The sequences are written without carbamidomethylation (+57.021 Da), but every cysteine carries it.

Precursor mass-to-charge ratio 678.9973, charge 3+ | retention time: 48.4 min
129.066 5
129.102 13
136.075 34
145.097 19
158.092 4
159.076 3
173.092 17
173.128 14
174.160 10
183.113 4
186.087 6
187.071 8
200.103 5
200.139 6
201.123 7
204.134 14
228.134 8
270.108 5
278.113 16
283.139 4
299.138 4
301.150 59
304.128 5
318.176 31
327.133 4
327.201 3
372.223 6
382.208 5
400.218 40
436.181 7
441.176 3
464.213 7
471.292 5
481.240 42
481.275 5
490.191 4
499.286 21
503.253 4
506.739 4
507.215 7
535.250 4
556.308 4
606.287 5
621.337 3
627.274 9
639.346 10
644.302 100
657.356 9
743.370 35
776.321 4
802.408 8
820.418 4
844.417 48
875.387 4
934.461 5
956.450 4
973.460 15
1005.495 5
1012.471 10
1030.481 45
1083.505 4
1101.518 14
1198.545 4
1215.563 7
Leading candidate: TAQVVGTYNAGETVYYNGK
Chance of being right: 0.99
Not ruled out: n/a
Mods: none
Formula: C90H135N23O31
Monoisotopic mass: 2033.9694 Da
Error: +0.3 ppm
Matched intensity: 93%
Backbone bonds with an ion: 16 of 18
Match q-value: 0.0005
Residues the ladder does not order: T1-A2, G18-K19
Peak labels:
204.134 y2
318.176 y3
481.240 y4
644.302 y5
743.370 y6
844.417 y7
973.460 y8
1030.481 y9
1101.518 y10
1215.563 y11
173.092 b2
301.150 b3
400.218 b4
499.286 b5
556.308 b6
657.356 b7
820.418 b8
934.461 b9
1005.495 b10
129.102 y1-H2O
464.213 y4-NH3
627.274 y5-NH3
1012.471 y9-H2O
506.739 y9-H2O^2
1083.505 y10-H2O
1198.545 y11-NH3
283.139 b3-H2O
382.208 b4-H2O
481.275 b5-H2O
639.346 b7-H2O
802.408 b8-H2O
145.097 a2
372.223 a4
471.292 a5
129.066 internal AG
158.092 internal NA-CO
159.076 internal GT
173.128 internal TV-CO
183.113 internal TV-H2O
186.087 internal NA
187.071 internal GE
200.103 internal AQ
200.139 internal QV-CO
201.123 internal TV
228.134 internal QV
278.113 internal YN
299.138 internal YY-CO
327.133 internal YY
327.201 internal QVV
436.181 internal GTYN
441.176 internal YYN
136.075 immonium Y

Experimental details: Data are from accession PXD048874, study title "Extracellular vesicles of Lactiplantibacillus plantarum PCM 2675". Proteins carried in extracellular vesicles of the probiotic Lactiplantibacillus plantarum PCM 2675 were identified by shotgun proteomics. Vesicles were isolated from cells grown on MRS agar, and two biological replicates were analysed; there is no comparison group in this dataset. Recorded for this sample: organism: Lactiplantibacillus plantarum; strain: PCM 2675; material: extracellular vesicles; medium: MRS agar. The protease here was trypsin. Instrument | Q Exactive HF.